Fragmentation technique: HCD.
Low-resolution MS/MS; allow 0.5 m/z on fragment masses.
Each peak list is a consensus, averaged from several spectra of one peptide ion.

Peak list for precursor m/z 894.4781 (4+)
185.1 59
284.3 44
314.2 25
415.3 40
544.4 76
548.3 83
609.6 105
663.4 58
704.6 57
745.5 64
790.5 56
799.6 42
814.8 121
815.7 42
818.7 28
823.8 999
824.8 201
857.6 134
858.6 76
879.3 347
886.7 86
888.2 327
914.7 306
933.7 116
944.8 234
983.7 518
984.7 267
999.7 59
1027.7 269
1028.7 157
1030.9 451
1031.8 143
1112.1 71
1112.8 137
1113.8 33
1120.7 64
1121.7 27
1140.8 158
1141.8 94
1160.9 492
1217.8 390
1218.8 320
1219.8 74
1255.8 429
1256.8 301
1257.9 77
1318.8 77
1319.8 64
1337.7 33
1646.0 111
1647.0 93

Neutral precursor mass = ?
Result 3573.883 Da; calc: (m/z − 1.00728) × 4.

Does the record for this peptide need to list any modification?
Negative.

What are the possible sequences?
SVHPPLLLGLLDPYGDIEPTETPHPSAALAGAVAR
Assignment confidence: very strong, 99%
Could also be: none

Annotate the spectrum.
544.4 = y6; 799.6 = y9; 983.7 = y11; 1120.7 = y12; 1217.8 = y13; 609.6 = y13^2+; 1318.8 = y14; 1646.0 = y17; 823.8 = y17^2+; 888.2 = y18^2+; 1030.9 = y21^2+; 1112.1 = y22^2+; 1160.9 = y23^2+; 857.6 = b8; 914.7 = b9; 1027.7 = b10; 1140.8 = b11; 1255.8 = b12; 814.8 = y17-H2O^2+; 879.3 = y18-H2O^2+; 999.7 = a10; 886.7 = y10 or a9; 944.8 = y19^2+ or y28^3+; 858.6 = b8 13C; 984.7 = y11 13C; 1028.7 = b10 13C; 1121.7 = y12 13C; 1141.8 = b11 13C; 1218.8 = y13 13C; 1256.8 = b12 13C; 1319.8 = y14 13C; 1647.0 = y17 13C

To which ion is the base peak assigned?
mz=823.8; ion=y17^2+; description=the last 17 residues (PTETPHPSAALAGAVAR), charge 2+

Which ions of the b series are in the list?
b8, b9, b10, b11 and b12.

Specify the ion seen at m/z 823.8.
The signal at m/z 823.8 is annotated y17^2+: the last 17 residues (PTETPHPSAALAGAVAR), charge 2+.